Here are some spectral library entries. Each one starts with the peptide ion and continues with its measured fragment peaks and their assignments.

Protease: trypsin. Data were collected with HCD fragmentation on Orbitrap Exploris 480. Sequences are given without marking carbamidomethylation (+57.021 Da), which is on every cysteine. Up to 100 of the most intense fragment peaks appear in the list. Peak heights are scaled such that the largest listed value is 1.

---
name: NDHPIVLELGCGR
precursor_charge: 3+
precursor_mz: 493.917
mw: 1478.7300
mzs: [101.071,102.055,104.053,110.071,120.081,129.102,130.086,131.081,136.075,141.066,143.118,147.113,155.117,157.133,158.092,159.076,173.128,175.119,183.114,183.149,185.131,185.164,187.071,187.143,197.128,199.180,200.139,201.123,211.144,213.086,213.159,215.138,218.150,219.149,225.124,227.175,228.134,232.140,234.145,240.098,243.133,247.144,254.149,258.108,261.090,281.641,301.114,327.202,349.125,360.199,365.181,367.135,380.151,381.145,381.223,383.193,392.170,449.192,450.270,466.315,473.282,478.266,503.281,546.298,549.278,560.323,562.275,577.272,586.368,617.324,627.289,629.380,648.347,659.375,660.357,673.307,673.412,676.341,678.321,687.418,691.319,728.446,730.409,742.314,744.436,756.403,758.416,759.410,760.425,773.426,789.424,801.446,804.403,825.386,872.489,883.498,886.516,887.517,889.377,918.466]
intensities: [0.046,0.357,0.048,0.136,0.349,0.279,0.061,0.076,0.197,0.125,0.097,0.160,0.066,0.150,0.053,0.469,0.056,0.197,0.060,0.182,0.058,0.372,0.496,0.063,0.163,0.398,0.399,0.059,0.115,0.073,0.176,0.396,0.104,0.251,0.096,0.143,0.158,0.108,0.062,0.053,0.149,0.059,0.047,0.254,0.051,0.076,0.046,0.084,0.063,0.286,0.103,0.218,0.146,0.095,0.075,0.118,0.122,1.000,0.055,0.073,0.339,0.057,0.058,0.224,0.086,0.077,0.623,0.319,0.179,0.382,0.110,0.051,0.093,0.174,0.162,0.098,0.050,0.667,0.205,0.051,0.438,0.069,0.364,0.362,0.400,0.051,0.133,0.479,0.663,0.405,0.295,0.352,0.116,0.079,0.061,0.061,0.047,0.049,0.140,0.307]
assignment: [null,"immonium E",null,"immonium H",null,null,null,null,null,null,null,null,null,null,"y1-NH3",null,null,"y1",null,null,null,null,null,null,null,null,null,null,null,null,null,null,null,null,null,null,null,"y2",null,null,null,null,null,null,null,"y5++",null,null,"b3-H2O",null,null,"b3",null,null,null,null,"y3","y4",null,null,null,null,null,null,"a5",null,"y5","b5",null,"y11-NH3++",null,null,"a6",null,null,"y6-H2O",null,"b6",null,null,"y6",null,null,null,null,null,null,null,null,null,"b7",null,"y7",null,null,null,null,null,null,"b8"]
Assignment confidence: secure